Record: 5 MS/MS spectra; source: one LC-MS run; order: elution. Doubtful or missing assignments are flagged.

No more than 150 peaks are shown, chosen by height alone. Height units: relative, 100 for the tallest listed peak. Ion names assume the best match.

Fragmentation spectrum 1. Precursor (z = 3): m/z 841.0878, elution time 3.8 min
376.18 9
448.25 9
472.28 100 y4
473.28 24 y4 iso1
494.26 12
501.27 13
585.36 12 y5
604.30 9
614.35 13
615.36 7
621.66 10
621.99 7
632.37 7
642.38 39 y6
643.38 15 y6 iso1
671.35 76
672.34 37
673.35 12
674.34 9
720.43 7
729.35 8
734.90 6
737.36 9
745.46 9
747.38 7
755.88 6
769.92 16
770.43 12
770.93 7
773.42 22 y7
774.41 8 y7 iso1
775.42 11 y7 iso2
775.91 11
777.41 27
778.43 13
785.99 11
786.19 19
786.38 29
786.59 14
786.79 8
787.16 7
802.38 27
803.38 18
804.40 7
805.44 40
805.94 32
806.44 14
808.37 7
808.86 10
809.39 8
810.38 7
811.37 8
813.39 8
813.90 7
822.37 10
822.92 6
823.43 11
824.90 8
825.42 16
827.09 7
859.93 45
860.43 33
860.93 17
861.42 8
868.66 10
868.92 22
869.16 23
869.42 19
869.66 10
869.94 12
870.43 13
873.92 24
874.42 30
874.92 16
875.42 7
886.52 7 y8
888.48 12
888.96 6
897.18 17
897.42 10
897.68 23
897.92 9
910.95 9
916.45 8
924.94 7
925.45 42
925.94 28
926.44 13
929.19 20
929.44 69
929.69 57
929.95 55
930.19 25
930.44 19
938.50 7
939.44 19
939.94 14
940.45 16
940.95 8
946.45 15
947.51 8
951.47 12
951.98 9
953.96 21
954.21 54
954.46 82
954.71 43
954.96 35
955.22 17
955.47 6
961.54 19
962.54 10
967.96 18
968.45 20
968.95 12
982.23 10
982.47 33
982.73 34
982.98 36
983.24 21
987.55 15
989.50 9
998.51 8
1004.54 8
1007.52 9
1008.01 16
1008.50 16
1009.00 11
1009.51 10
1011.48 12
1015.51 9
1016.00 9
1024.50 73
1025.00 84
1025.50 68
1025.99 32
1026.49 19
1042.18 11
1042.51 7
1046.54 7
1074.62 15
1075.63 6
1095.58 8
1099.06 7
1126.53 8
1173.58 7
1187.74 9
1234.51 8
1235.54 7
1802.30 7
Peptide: ADTDLATNMAMVGAISAIMGIPDLK selected as M+2
How sure: very weak
Could also be: ADTDLATN[Deamidated]MAMVGAISAIMGIPDLK selected as M+1 (very weak)
The 1 Da shift has two readings: isotope or deamidation.

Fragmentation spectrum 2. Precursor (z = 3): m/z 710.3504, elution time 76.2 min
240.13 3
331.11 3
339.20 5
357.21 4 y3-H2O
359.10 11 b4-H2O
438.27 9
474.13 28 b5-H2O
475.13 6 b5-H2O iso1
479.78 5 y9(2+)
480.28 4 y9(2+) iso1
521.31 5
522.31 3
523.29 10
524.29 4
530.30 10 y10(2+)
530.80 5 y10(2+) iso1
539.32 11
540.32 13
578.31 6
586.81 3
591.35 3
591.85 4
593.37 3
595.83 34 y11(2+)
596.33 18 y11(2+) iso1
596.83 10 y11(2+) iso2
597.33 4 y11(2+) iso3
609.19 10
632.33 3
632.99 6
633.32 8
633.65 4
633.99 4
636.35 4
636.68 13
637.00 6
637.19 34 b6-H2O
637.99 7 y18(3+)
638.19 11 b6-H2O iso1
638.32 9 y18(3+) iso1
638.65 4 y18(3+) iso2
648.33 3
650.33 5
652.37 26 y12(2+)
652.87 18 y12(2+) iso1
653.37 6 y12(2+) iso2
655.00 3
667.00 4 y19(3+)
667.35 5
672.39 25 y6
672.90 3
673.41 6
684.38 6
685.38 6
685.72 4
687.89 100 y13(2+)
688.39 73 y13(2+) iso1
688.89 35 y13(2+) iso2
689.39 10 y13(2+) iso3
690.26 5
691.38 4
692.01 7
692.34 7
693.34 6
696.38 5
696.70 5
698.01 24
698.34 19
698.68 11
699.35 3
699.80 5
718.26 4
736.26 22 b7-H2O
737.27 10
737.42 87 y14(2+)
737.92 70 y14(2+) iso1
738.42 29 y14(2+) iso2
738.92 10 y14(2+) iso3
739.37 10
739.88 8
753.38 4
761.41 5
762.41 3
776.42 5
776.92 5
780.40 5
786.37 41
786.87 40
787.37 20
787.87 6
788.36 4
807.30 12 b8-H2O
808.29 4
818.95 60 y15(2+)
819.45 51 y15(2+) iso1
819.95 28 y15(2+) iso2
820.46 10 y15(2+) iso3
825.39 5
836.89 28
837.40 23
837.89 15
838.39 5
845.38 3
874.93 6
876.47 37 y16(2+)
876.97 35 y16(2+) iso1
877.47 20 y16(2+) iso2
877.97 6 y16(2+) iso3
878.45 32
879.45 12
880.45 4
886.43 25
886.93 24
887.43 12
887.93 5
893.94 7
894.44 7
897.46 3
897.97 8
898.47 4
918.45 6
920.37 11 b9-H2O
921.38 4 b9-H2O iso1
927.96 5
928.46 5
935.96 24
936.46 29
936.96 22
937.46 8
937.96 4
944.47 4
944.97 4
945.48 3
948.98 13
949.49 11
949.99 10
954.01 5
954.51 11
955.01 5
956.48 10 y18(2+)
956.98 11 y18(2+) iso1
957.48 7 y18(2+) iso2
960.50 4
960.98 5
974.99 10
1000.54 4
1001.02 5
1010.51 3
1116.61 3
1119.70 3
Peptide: ESGCDYVAIMTASKPSLVEK selected as M+1
How sure: very strong
Could also be: none
Explained intensity: 53%
Bond coverage: 11 of 19

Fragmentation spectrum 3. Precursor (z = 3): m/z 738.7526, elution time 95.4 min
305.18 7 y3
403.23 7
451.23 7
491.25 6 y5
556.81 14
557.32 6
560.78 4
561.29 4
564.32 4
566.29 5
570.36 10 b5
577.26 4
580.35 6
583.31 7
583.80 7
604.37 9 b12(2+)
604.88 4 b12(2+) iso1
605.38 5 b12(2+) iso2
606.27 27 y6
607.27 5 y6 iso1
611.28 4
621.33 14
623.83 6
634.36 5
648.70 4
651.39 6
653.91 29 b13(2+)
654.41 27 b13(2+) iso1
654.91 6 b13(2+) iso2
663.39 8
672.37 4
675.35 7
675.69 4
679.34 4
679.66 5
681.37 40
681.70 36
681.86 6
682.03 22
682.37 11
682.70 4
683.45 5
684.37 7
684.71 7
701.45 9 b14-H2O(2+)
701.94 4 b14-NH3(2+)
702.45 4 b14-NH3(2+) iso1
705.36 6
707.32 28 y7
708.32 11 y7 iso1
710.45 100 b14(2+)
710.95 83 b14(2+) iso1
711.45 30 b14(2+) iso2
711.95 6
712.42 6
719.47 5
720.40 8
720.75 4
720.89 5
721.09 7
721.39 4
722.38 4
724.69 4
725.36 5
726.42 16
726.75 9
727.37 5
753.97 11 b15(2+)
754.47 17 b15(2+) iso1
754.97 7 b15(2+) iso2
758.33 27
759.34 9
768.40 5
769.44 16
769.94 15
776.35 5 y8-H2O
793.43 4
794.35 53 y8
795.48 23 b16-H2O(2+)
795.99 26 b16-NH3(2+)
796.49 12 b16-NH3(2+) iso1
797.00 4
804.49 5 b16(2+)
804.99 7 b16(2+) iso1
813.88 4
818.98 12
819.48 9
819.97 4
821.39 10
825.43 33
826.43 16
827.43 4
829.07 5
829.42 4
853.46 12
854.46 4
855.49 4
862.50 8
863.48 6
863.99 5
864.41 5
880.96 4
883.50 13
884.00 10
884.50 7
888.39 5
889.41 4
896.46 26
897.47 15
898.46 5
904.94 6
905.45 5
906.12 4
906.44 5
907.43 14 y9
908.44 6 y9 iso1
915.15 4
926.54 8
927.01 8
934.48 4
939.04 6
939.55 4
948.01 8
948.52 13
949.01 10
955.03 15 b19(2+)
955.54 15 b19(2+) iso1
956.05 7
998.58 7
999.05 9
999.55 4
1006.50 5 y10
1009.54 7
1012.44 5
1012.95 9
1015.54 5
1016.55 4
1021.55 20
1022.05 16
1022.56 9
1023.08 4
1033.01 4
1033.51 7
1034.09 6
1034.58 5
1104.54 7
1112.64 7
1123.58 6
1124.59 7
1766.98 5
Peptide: SIQLKPVGTVLAVLSTDEGSAK selected as M+1
How sure: strong
Could also be: none
Explained intensity: 40%
Bond coverage: 8 of 21

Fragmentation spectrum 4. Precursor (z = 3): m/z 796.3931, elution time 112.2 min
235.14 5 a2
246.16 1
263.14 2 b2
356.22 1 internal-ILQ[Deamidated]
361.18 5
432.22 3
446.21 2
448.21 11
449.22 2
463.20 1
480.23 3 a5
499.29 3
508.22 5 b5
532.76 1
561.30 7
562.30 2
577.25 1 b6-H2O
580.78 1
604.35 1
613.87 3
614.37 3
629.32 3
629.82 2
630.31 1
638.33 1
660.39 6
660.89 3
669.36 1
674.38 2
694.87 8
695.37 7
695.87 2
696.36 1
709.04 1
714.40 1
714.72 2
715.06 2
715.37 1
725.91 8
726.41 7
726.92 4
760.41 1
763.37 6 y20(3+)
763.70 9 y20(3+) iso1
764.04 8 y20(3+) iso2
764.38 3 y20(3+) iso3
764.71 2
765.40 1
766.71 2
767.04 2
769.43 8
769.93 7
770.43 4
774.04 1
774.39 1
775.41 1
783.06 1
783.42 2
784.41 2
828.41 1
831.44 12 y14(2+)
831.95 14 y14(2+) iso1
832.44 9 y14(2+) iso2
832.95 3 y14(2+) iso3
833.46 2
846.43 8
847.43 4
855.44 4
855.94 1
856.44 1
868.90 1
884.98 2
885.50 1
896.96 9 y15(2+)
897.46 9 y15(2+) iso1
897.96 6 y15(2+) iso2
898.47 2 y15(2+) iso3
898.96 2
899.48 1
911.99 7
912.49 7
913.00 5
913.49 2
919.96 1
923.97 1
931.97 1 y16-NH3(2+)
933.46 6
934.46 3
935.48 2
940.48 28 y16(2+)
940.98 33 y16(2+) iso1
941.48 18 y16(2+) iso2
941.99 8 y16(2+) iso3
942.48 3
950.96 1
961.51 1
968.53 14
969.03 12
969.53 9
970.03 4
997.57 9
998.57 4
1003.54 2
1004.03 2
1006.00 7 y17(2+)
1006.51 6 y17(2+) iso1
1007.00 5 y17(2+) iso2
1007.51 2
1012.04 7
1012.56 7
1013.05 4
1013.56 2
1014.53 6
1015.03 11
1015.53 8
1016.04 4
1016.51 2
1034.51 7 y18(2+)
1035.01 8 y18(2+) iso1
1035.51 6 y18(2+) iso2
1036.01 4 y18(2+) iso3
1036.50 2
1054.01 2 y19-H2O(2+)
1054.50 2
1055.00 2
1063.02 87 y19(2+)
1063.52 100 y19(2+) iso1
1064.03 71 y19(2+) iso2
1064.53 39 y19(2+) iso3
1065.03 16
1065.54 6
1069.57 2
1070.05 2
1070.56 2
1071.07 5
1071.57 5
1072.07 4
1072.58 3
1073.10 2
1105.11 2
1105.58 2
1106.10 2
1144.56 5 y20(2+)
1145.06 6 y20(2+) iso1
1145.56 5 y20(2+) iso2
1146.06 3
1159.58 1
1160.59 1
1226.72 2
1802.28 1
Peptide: VYGGMSMPTEMILQ[Deamidated]TIFPN[Deamidated]KK
How sure: moderate
Could also be: none

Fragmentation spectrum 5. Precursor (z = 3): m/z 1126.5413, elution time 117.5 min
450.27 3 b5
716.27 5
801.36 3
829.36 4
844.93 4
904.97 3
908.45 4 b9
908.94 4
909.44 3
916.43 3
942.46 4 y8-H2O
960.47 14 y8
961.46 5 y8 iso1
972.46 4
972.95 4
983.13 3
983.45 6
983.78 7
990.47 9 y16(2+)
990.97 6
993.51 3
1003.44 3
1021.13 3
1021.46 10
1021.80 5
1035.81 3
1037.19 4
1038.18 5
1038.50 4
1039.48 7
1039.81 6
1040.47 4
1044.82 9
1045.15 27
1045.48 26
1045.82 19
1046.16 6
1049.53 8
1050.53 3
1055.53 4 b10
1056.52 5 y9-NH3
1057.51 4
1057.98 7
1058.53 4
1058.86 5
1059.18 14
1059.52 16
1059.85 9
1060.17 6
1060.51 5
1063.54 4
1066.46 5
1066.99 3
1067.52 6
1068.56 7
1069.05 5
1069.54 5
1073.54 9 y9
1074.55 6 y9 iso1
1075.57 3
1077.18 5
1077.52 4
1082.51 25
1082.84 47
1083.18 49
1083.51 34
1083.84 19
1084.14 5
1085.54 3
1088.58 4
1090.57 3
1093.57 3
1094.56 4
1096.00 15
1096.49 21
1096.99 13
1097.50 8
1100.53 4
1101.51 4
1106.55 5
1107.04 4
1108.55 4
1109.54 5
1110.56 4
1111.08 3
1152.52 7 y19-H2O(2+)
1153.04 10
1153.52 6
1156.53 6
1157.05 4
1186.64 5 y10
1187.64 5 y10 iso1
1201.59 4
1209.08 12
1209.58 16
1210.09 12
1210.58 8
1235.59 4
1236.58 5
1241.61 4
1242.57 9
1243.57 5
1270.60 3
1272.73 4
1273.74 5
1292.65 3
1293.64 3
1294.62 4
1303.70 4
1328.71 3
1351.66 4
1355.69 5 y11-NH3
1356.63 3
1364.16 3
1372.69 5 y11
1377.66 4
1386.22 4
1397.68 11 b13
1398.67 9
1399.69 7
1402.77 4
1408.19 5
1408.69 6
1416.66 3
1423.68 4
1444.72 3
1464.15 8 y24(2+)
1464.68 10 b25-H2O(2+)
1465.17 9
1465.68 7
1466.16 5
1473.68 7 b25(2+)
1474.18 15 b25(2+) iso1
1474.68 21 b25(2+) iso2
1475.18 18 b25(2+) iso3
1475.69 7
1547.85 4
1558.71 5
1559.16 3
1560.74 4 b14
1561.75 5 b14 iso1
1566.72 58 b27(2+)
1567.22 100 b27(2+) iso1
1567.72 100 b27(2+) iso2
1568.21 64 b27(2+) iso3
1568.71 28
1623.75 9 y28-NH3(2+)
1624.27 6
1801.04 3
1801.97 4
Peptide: IAPPAPETMFQDVYENSNWIIDEERGEIL selected as M+1
How sure: strong
Could also be: none
Explained intensity: 37%
Bond coverage: 11 of 28

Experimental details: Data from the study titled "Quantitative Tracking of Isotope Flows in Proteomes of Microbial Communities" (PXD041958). Chemoautotrophic acid mine drainage biofilms grown in laboratory bioreactors with (15NH4)2SO4 as nitrogen source; whole-cell protein extract digested and analysed by LC-MS/MS on an LTQ Orbitrap Velos with Orbitrap MS2. Recorded for this sample: organism: acid mine drainage microbial community; material: biofilm; time: time point 0; setting: laboratory bioreactor, 40 °C, aerobic. The sample was digested using trypsin. Mass spectrometer: LTQ Orbitrap Velos. Fragmentation method: CID.